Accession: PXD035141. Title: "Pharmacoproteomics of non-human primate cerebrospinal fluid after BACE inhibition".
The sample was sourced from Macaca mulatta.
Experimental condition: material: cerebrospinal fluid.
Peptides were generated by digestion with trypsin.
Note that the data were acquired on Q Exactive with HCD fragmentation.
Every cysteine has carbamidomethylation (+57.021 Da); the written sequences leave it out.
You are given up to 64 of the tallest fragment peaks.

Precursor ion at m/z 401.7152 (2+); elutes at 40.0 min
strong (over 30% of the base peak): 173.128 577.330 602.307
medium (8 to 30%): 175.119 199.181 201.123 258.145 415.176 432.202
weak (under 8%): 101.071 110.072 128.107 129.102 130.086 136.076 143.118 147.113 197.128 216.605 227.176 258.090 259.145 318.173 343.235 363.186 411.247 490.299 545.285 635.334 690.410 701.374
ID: TVGLPCR
Confidence: almost certain, 99%
Close rivals: -
Modified residues: only the fixed ones | Calculated mass: 801.4167 Da | Matched intensity: 72% | Bonds covered: 5 of 6 | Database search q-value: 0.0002 | Observed mass: 801.416 Da
Peak labels: a2 = 173.128; y1 = 175.119; b2 = 201.123; int. PC = 258.090; b3 = 258.145; y3-NH3 = 415.176; y3 = 432.202; y4 = 545.285; y5 = 602.307; y6 = 701.374